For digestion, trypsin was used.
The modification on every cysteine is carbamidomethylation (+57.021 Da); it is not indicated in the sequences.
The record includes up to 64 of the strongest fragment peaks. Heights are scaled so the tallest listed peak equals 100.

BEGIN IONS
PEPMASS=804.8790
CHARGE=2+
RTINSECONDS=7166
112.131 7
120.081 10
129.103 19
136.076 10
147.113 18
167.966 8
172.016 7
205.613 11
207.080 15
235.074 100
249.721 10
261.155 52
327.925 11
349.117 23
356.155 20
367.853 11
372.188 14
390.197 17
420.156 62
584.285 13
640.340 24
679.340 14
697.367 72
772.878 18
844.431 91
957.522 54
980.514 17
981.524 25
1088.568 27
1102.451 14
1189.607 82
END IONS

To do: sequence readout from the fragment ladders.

The precursor's neutral mass is 1607.743 Da, given m/z 804.8790 and charge 2+.

y series (read from the C-terminus; start 19.018, water plus a proton):
y1 147.113: +128.095 = K
y2 261.155: +114.042 = N
y3 390.197: +129.042 = E
y5 640.340: +250.143 = a mass that would fit H + L/I
y6 697.367: +57.027 = G
y7 844.431: +147.064 = F
y8 957.522: +113.091 = L/I
y9 1088.568: +131.046 = M
y10 1189.607: +101.039 = T
Remainder from the last y ion to MH+: 419.14 = a stretch that the mass alone does not identify

Take a proton (1.007) as the start and read the b series from the N-terminus:
b2 235.074: +234.067 = a mass that would fit M(+15.99) + S
b3 349.117: +114.043 = N
b4 420.156: +71.039 = A

These steps get as far as [234.067 Da]NATMLFG[250.143 Da]ENK, leaving the gaps open. Read L as L or I.

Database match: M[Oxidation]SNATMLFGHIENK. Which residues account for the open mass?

- M[Oxidation]S: calculated 234.067, observed 234.067
- HI: calculated 250.143, observed 250.143
The peptide's calculated mass is 1607.744 Da.

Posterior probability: 0.99
Assignments:
  120.081 imm(F)
  129.103 y1-H2O
  147.113 y1
  207.080 a2
  235.074 b2
  261.155 y2
  349.117 b3
  356.155 b4-CH4SO
  372.188 y3-H2O
  390.197 y3
  420.156 b4
  640.340 y5
  679.340 y6-H2O
  697.367 y6
  772.878 precursor-CH4SO²⁺
  844.431 y7
  957.522 y8
  1088.568 y9
  1189.607 y10